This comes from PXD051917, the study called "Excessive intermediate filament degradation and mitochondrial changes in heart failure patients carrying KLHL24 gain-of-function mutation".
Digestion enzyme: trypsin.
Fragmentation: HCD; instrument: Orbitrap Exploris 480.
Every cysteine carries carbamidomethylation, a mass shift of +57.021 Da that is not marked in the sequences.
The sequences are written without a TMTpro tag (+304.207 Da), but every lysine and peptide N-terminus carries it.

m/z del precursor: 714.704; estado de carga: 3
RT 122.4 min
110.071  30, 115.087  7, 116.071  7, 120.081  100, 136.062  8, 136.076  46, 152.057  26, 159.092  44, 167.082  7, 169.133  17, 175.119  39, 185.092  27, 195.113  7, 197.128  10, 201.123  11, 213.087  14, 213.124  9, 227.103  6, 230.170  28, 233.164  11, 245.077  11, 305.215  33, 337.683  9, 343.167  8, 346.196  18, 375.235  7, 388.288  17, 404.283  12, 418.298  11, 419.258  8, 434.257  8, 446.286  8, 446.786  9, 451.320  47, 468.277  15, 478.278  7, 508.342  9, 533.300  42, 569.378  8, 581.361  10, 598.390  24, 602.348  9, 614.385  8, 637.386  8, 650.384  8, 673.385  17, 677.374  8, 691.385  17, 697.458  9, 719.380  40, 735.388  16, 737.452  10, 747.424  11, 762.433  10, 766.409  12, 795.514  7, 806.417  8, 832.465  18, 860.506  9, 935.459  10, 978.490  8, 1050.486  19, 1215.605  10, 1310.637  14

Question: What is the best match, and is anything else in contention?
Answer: NNWIFIDEEQAFGVR
Confidence: firm
Alternative assignments: none

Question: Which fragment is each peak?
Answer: 120.081 [imm F] | 159.092 [imm W] | 175.119 [y1] | 305.215 [whole tag] | 419.258 [b1] | 478.278 [y4] | 533.300 [b2] | 677.374 [y6] | 691.385 [a3] | 719.380 [b3] | 806.417 [y7] | 832.465 [b4] | 935.459 [y8] | 1050.486 [y9] | 1310.637 [y11]

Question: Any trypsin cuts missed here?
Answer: There are none.

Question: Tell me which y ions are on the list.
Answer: y1, y4, y6, y7, y8, y9 and y11.

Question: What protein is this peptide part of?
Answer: Protein PRRC2B (PRRC2B, Q5JSZ5), residues 1047 to 1061.

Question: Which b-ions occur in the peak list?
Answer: b1, b2, b3 and b4.